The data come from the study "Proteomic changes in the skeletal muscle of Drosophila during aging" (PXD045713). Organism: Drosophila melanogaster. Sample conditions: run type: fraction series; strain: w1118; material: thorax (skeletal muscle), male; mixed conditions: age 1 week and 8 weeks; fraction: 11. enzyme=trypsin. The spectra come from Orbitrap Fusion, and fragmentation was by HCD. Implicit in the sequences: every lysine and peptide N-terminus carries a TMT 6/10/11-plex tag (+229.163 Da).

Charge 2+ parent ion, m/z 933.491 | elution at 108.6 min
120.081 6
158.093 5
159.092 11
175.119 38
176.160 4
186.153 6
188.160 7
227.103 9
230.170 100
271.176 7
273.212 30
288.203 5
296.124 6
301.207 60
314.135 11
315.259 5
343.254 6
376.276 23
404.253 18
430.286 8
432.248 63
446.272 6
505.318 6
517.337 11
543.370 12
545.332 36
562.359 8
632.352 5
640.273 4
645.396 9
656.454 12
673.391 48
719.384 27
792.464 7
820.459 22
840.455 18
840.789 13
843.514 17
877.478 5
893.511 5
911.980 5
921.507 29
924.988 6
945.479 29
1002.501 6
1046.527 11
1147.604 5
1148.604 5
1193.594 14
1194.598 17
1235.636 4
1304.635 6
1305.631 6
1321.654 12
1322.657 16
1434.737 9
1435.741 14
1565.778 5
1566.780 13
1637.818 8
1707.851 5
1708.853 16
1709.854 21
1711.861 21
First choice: AMLQFTPESWSAIR - secure, 99%
Modifications: only the fixed ones | Formula: C82[13C]4H133N20[15N]O23S | Explained intensity: 74% | Backbone bonds with an ion: 11 of 13 | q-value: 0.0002 | Taxon: Drosophila melanogaster | Measured neutral mass: 1864.967 Da
Explained peaks:
120.081 → imm F
158.093 → y1-NH3
159.092 → imm W
175.119 → y1
227.103 → int(PE)
230.170 → intact tag
271.176 → y2-NH3
273.212 → a1
288.203 → y2
296.124 → int(PES-H2O)
301.207 → b1
314.135 → int(PES)
404.253 → a2
432.248 → b2
446.272 → y4
517.337 → a3
545.332 → b3
632.352 → y5
645.396 → a4
673.391 → b4
719.384 → y6
792.464 → a5
820.459 → b5
893.511 → a6
921.507 → b6
924.988 → prec-NH3++
945.479 → y8
1046.527 → y9
1147.604 → b8
1148.604 → b8 isotope
1193.594 → y10
1194.598 → y10 isotope
1304.635 → y11-NH3
1305.631 → y11-NH3 isotope
1321.654 → y11
1322.657 → y11 isotope
1434.737 → y12
1435.741 → y12 isotope
1565.778 → y13